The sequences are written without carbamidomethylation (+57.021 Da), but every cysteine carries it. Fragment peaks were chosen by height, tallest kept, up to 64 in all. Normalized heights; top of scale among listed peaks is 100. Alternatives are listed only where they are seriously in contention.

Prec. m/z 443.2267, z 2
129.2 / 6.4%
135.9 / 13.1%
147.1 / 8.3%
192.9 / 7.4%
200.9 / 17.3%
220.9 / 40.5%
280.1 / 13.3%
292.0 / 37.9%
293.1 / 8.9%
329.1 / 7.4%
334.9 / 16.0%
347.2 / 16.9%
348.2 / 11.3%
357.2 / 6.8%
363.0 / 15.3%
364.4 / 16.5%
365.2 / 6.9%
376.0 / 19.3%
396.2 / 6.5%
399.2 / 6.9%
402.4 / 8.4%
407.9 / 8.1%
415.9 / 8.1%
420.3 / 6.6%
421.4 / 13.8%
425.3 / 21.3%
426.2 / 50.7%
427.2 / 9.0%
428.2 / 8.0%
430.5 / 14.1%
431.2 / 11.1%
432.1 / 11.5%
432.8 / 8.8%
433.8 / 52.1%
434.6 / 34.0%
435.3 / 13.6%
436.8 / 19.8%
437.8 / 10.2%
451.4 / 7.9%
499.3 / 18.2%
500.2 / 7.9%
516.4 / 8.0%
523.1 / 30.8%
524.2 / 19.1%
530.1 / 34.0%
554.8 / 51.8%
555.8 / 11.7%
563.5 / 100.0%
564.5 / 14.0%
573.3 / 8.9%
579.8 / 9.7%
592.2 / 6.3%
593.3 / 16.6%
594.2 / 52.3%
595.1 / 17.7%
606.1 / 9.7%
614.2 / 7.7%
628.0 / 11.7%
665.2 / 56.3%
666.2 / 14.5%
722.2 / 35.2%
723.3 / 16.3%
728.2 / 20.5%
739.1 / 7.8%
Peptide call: YGAAFTQK
Estimated probability: 99%
Formula: C41H60N10O12
Calculated mass: 884.4392 Da
Explained intensity: 35%
Bond coverage: 6 of 7
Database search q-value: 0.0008
Residues whose order the peaks leave open: T6-Q7
Annotation: 147.1 y1, 192.9 a2, 220.9 b2, 292.0 b3, 363.0 b4, 376.0 y3, 433.8 parent-H2O(2+), 523.1 y4, 594.2 y5, 595.1 y5 M+1, 665.2 y6, 666.2 y6 M+1, 722.2 y7, 723.3 y7 M+1, 739.1 b7

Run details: Enzyme: trypsin. Ions fragmented via CID. MS2 resolution: low (0.5 m/z tolerance).